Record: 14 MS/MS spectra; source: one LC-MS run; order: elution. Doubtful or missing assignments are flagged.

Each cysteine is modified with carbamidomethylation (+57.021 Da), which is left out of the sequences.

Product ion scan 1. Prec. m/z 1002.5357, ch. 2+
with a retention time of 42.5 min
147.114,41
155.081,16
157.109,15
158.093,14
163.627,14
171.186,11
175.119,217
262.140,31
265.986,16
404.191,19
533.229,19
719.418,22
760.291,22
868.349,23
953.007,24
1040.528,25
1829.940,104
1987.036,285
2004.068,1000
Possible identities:
- RGKLLGYSINQQIENDR, probability 60%
- something unlisted, probability 40%
Labelled peaks: 175.119: y1 | 404.191: y3 | 533.229: y4 | 1829.940: b16 | 157.109: y1-H2O | 158.093: y1-NH3 | 2004.068: precursor

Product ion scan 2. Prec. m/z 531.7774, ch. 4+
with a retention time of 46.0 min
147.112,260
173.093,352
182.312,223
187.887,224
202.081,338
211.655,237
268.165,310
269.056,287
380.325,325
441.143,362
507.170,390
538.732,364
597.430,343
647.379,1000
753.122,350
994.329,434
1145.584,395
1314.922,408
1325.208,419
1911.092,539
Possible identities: none found

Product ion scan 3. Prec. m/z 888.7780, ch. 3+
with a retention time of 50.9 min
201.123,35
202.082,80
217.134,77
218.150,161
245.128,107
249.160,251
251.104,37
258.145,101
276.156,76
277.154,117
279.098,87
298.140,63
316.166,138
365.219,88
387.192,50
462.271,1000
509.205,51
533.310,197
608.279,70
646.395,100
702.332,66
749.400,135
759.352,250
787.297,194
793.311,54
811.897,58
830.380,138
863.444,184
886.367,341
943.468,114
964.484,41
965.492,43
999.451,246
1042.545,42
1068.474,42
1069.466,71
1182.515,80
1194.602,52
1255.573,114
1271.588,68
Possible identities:
- YLSSLKEERMAAQDVLAGPEAEEK, probability 90%
Calculated mass: 2663.3112 Da
Labelled peaks: 276.156: y2 | 702.332: y6 | 759.352: y7 | 830.380: y8 | 943.468: y9 | 1042.545: y10 | 1194.602: y22^2 | 277.154: b2 | 811.897: b14^2 | 258.145: y2-H2O | 387.192: y3-H2O | 249.160: a2 | 298.140: internal PEA

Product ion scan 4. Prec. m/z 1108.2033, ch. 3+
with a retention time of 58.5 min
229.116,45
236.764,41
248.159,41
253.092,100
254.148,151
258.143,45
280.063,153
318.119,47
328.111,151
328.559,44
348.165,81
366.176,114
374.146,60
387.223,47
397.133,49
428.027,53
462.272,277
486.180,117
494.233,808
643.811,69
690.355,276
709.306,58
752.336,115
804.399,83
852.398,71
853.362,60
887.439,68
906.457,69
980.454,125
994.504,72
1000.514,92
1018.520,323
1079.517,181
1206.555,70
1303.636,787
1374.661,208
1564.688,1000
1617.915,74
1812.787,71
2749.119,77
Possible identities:
- HDIQPVNTINNGAIASIPDDSAVEVNCVMTK, probability 90%
Calculated mass: 3321.5969 Da
Labelled peaks: 248.159: y2 | 752.336: y6 | 980.454: y8 | 1079.517: y9 | 1564.688: y14 | 253.092: b2 | 366.176: b3 | 494.233: b4 | 690.355: b6 | 804.399: b7 | 1018.520: b9 | 1303.636: b12 | 1374.661: b13 | 348.165: b3-H2O | 887.439: b8-H2O | 1000.514: b9-H2O | 643.811: b12-NH3^2 | 229.116: internal DI | 258.143: internal SAV | 328.111: internal PDD | 374.146: internal VNC | 486.180: internal PDDSA

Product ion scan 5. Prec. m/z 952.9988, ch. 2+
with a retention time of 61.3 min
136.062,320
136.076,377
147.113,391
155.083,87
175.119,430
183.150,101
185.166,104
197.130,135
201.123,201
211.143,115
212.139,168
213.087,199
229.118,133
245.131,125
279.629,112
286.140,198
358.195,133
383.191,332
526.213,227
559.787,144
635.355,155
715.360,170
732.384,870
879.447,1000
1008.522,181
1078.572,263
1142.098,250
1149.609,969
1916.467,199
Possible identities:
- EEGLDIVAAKFPFAANGR, probability 90%
Calculated mass: 1903.9792 Da
Labelled peaks: 175.119: y1 | 732.384: y7 | 879.447: y8 | 1078.572: y10 | 1149.609: y11 | 715.360: y7-NH3 | 526.213: b5-H2O | 1008.522: b10-H2O | 201.123: internal LD-CO | 229.118: internal LD | 245.131: internal FP | 286.140: internal GLD

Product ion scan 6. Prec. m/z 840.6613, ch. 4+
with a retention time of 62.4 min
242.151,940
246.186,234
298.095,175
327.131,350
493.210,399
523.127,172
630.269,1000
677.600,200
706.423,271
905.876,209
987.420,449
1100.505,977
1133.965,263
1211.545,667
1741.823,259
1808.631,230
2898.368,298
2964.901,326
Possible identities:
- NIIQESQTDAYIHKDYVLQLLEDHCADK, probability 60%
- something unlisted, probability 40%
Labelled peaks: 493.210: y4 | 630.269: y5 | 987.420: y8 | 1100.505: b10 | 1211.545: y10-NH3 | 242.151: internal IQ | 298.095: internal HC

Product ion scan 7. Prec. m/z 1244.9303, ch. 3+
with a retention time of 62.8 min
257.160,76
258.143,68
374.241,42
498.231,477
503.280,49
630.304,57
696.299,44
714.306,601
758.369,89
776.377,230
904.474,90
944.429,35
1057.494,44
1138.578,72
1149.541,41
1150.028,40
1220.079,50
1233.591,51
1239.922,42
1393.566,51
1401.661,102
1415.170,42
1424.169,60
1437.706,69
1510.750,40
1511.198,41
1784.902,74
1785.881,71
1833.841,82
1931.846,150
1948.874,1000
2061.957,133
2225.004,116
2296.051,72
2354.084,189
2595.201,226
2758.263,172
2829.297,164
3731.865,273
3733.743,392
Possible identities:
- RPEDTDMVIFRENTEDIYAGIEYAKGSEEVQK, probability 99%
Calculated mass: 3731.7625 Da
Labelled peaks: 374.241: y3 | 503.280: y4 | 776.377: y7 | 904.474: y8 | 1138.578: y10 | 1437.706: y13 | 1784.902: y16 | 498.231: b4 | 714.306: b6 | 1057.494: b9 | 1833.841: b15 | 1948.874: b16 | 2061.957: b17 | 2225.004: b18 | 2296.051: b19 | 1233.591: b21^2 | 2595.201: b22 | 2758.263: b23 | 2829.297: b24 | 257.160: y2-H2O | 258.143: y2-NH3 | 758.369: y7-H2O | 696.299: b6-H2O | 1931.846: b16-NH3

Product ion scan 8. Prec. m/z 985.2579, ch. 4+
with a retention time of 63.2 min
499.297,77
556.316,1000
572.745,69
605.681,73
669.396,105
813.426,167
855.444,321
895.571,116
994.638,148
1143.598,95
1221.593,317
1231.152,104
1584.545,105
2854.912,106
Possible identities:
- SAQEQGKDYTIWAVSGDSVQNHIDKADVLLLGPQVR, probability 60%
- something unlisted, probability 40%
Labelled peaks: 499.297: y4 | 556.316: y5 | 669.396: y6 | 895.571: y8 | 994.638: y9

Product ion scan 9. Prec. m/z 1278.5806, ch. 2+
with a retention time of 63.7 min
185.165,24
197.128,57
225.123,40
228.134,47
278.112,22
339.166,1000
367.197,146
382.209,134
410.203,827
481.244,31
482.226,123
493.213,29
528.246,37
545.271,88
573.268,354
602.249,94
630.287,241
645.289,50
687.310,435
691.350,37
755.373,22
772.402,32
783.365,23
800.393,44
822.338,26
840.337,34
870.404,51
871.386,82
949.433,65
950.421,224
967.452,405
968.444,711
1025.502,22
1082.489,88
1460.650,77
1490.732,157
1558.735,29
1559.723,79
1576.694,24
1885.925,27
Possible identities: no confident match

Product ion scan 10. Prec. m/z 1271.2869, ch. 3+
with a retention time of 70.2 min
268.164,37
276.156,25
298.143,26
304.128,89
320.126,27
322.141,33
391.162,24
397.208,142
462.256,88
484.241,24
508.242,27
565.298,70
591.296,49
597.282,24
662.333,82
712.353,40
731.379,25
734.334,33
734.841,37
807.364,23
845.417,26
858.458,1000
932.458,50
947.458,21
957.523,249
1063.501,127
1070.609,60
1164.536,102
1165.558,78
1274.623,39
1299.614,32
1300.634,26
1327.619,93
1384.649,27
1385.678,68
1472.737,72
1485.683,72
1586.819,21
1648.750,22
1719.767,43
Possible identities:
- RLGFEQNSMTYGTYASYSAVISDAELVPVAESVEK, probability 99%
Calculated mass: 3810.8298 Da
Labelled peaks: 276.156: y2 | 462.256: y4 | 591.296: y5 | 662.333: y6 | 858.458: y8 | 957.523: y9 | 1070.609: y10 | 1472.737: y14 | 731.379: b6 | 845.417: b7 | 932.458: b8 | 1063.501: b9 | 1164.536: b10 | 1327.619: b11 | 1384.649: b12 | 1485.683: b13 | 1648.750: b14 | 1719.767: b15 | 734.334: b13-H2O^2 | 734.841: b13-NH3^2 | 1299.614: a11 | 268.164: internal PVA | 304.128: internal TYG-H2O | 320.126: internal SMT | 322.141: internal TYG | 397.208: internal PVAE | 484.241: internal PVAES

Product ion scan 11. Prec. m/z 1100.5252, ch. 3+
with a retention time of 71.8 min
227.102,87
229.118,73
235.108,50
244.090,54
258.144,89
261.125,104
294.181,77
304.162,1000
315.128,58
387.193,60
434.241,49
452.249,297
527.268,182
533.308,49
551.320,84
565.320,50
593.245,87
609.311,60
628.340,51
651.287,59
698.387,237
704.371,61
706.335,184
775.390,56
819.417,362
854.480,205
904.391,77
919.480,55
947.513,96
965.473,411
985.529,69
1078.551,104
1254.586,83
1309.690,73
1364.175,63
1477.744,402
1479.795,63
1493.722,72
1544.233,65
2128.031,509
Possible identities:
- TLDGWYALHDFRTMDWASWKLLSSDER, probability 90%
Calculated mass: 3298.5506 Da
Labelled peaks: 304.162: y2 | 593.245: y5 | 706.335: y6 | 819.417: y7 | 947.513: y8 | 1477.744: y12 | 2128.031: y17 | 1364.175: y22^2 | 387.193: b4 | 229.118: internal LD | 235.108: internal YA

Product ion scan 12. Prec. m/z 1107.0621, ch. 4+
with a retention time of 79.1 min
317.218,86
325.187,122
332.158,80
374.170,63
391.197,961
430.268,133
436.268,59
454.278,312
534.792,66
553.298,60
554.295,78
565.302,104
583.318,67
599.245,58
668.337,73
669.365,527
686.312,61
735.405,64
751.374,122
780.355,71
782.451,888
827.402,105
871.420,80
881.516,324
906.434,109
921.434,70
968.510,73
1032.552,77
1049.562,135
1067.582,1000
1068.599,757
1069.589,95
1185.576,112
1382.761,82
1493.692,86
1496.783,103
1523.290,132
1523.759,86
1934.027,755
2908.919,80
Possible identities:
- NLYFVCLTHFSETVDGYVAFKPINLDNTVGEVLSQHGLK, probability 60%
- something unlisted, probability 40%
Labelled peaks: 317.218: y3 | 454.278: y4 | 669.365: y6 | 782.451: y7 | 881.516: y8 | 1067.582: y10 | 1496.783: y14 | 1934.027: y18 | 391.197: b3 | 436.268: y4-H2O | 565.302: y5-NH3 | 1049.562: y10-H2O | 374.170: b3-NH3 | 1493.692: b12-H2O | 325.187: internal PIN | 553.298: internal PINLD

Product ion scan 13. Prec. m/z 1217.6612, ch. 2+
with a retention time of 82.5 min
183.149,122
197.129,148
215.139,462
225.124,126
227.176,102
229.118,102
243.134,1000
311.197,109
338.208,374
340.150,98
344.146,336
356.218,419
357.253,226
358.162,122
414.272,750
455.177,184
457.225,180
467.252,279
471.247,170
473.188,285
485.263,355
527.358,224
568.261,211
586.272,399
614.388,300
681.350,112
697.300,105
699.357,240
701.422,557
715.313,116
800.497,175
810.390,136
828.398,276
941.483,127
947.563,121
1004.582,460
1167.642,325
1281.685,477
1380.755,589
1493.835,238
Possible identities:
- EILEIDDLIVNYGFVSSLGPIK, probability 99%
Calculated mass: 2433.3043 Da
Labelled peaks: 357.253: y3 | 414.272: y4 | 527.358: y5 | 614.388: y6 | 701.422: y7 | 800.497: y8 | 947.563: y9 | 1004.582: y10 | 1167.642: y11 | 1281.685: y12 | 1380.755: y13 | 1493.835: y14 | 243.134: b2 | 356.218: b3 | 485.263: b4 | 828.398: b7 | 941.483: b8 | 225.124: b2-H2O | 338.208: b3-H2O | 467.252: b4-H2O | 810.390: b7-H2O | 215.139: a2 | 227.176: internal IL | 229.118: internal ID | 340.150: internal EID-H2O | 344.146: internal IDD | 358.162: internal EID | 471.247: internal LEID | 473.188: internal EIDD

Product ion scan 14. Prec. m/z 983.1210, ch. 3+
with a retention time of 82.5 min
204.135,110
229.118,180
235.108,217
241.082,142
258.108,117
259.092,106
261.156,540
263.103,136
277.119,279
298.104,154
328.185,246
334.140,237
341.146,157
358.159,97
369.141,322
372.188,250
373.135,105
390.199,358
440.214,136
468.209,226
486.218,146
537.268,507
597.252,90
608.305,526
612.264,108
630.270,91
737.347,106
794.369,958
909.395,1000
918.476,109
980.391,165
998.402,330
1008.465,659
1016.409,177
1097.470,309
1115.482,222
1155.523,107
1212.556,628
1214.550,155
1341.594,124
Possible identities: no confident match

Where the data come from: Conditions of this sample: organism: Bacillus sp. Digestion enzyme: trypsin.